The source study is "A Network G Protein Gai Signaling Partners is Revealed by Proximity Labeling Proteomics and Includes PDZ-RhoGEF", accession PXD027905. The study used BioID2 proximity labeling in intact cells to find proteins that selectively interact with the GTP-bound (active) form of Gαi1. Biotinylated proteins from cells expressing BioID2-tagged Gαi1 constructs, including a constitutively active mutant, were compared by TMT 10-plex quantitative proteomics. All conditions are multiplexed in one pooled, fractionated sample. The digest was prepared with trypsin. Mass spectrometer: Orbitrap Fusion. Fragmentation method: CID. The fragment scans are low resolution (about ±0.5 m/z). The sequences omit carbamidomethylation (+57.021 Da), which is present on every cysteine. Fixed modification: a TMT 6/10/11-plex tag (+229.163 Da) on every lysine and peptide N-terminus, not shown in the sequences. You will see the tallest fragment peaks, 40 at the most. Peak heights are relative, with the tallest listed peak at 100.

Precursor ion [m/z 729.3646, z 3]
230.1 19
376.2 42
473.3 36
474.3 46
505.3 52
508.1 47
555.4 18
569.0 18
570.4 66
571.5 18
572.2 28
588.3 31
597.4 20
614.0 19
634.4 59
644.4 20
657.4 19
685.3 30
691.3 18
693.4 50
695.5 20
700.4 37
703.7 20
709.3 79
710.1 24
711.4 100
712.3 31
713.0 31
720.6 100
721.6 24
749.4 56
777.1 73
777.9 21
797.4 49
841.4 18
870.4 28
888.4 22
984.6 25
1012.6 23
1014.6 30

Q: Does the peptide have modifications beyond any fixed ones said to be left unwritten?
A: No reportable modification.

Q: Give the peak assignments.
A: y1 +K 376.2; y2 +E 505.3; y3 +E 634.4; y4 +Y 797.4; y6 +SQ 1012.6; y9²⁺ +NLC 700.4; b3 +GSV 473.3; b8 1014.6; b8²⁺ 508.1; b9²⁺ +C 588.3; b11²⁺ +SQ 695.5; b12²⁺ +Y 777.1; b13²⁺ +E 841.4; y9-H2O²⁺ 691.3

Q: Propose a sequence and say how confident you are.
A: GSVAENNLCSQYEEK - confident

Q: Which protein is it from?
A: Interferon-induced GTP-binding protein Mx1 (MX1, P20591), residues 34 to 48.